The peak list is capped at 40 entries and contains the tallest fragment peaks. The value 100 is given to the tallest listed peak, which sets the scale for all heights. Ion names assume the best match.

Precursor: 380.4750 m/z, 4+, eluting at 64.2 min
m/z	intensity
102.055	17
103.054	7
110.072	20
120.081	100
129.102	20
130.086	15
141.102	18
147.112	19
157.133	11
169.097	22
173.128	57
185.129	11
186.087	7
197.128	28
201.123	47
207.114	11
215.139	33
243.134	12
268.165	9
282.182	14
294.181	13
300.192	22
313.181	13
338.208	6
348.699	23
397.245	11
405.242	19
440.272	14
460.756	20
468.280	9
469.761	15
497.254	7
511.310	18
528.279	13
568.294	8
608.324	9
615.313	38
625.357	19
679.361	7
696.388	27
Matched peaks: {"147.112": "y1", "440.272": "y3", "511.310": "y4", "625.357": "y5", "313.181": "y5^2", "696.388": "y6", "348.699": "y6^2", "405.242": "y7^2", "469.761": "y8^2", "201.123": "b2", "300.192": "b3", "397.245": "b4", "468.280": "b5", "129.102": "y1-H2O", "130.086": "y1-NH3", "608.324": "y5-NH3", "679.361": "y6-NH3", "460.756": "y8-H2O^2", "282.182": "b3-H2O", "173.128": "a2", "141.102": "internal-PA-CO", "157.133": "internal-AL-CO", "169.097": "internal-PA", "185.129": "internal-AL", "186.087": "internal-AN", "197.128": "internal-VP", "215.139": "internal-LE-CO", "243.134": "internal-LE", "268.165": "internal-VPA", "102.055": "imm E", "110.072": "imm H"}
Candidates, best first:
#1 SIVPALEIANAHRK - confident
Elemental formula: C67H115N21O19; Mass error: +2.0 ppm; Taxon: Homo sapiens; Measured neutral mass: 1517.871 Da; Order not fixed by the main ion series: S1-I2, H12-R13

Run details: This one is from Homo sapiens. Conditions of this sample: method: Q Exactive, LC-MS/MS. The peptide ions were fragmented by HCD.